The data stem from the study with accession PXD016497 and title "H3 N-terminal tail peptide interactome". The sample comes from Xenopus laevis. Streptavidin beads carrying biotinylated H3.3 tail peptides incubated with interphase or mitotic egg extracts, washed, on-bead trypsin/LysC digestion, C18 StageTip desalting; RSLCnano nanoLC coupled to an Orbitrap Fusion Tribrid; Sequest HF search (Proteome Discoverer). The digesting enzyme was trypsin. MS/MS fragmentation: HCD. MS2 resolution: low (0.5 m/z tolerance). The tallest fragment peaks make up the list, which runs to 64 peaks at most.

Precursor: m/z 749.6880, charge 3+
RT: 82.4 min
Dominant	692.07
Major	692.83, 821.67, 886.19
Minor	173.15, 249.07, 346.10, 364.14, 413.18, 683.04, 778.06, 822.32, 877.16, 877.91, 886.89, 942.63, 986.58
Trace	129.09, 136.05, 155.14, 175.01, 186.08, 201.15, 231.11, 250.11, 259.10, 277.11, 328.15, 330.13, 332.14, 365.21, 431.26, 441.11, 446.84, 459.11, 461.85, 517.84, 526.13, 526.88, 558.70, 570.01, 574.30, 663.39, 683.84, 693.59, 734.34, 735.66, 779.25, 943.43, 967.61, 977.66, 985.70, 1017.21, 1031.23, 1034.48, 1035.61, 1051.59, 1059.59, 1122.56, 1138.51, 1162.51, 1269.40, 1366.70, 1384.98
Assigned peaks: 175.01 is y1; 249.07 is a2; 259.10 is b2-H2O; 277.11 is b2; 346.10 is b3-H2O; 364.14 is b3; 365.21 is b3 isotope; 526.13 is y9++; 570.01 is y10++; 692.07 is y12++; 778.06 is y14++; 821.67 is y15++; 886.19 is y16++; 942.63 is y17++; 1034.48 is y9-NH3; 1138.51 is y10
First choice: EFSIESGDPFSPFAFSNGRR
How sure: high
Mods: none | Precursor mass error: +1.3 ppm | Backbone bonds with an ion: 9 of 19 | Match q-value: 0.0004 | Source protein: Methylcrotonoyl-CoA carboxylase subunit alpha, mitochondrial (mccc1.S, Q6GMB7) | Location: 519-538 | Species: Xenopus laevis | Neutral mass: 2246.042 Da | Residues whose order the peaks leave open: E1-F2, G7-D8, P9-F10, P12-R19